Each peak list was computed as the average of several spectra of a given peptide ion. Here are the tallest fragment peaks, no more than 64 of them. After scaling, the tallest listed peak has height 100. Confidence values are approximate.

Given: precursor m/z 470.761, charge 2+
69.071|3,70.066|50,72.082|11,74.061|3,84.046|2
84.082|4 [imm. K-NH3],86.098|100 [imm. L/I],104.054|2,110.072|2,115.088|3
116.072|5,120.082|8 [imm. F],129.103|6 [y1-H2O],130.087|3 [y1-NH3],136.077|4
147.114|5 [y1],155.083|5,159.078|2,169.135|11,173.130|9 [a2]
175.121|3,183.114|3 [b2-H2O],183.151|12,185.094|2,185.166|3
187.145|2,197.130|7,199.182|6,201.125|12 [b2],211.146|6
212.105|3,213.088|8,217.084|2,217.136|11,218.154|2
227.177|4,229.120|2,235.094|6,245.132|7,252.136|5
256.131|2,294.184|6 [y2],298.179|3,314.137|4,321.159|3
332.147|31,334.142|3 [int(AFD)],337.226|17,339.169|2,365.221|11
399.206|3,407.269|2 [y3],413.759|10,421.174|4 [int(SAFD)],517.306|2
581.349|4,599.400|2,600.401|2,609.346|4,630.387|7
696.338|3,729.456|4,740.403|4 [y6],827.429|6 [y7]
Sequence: ISAFDIFK (prob. 0.99)
Modifications: none; Share of listed intensity explained: 36%; Taxon: Escherichia coli; Stretches of unproven order: A3-D5

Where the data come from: The origin of the sample is Escherichia coli. Note that fragmentation was by HCD.